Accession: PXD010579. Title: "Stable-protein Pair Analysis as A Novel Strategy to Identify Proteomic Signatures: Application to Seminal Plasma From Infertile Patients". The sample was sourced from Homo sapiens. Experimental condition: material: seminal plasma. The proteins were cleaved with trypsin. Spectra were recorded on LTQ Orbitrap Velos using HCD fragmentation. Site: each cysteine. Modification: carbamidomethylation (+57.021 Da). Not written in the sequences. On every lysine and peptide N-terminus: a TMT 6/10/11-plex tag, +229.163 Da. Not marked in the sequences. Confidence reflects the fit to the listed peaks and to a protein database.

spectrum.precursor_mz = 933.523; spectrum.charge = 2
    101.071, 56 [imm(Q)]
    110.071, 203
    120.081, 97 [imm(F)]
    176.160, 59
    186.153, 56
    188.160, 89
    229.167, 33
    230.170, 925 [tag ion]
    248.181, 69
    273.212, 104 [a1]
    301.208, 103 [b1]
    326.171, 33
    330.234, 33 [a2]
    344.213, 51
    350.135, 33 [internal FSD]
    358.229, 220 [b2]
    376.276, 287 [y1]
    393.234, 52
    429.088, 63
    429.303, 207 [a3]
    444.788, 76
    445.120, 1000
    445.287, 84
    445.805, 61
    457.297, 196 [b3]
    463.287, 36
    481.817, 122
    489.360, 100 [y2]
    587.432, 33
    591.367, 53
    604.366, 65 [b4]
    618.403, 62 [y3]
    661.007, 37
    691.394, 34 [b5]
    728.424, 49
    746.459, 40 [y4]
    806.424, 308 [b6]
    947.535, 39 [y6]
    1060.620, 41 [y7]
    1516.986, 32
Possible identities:
#1 AGVFSDLSNQELK (99%)
Molecular formula: C77[13C]8H138N18[15N]2O26
Matched intensity: 56%
Backbone bonds with an ion: 11 of 12
Taxon: Homo sapiens
Precursor neutral mass: 1865.031 Da
Order not shown by the fragments: S8-N9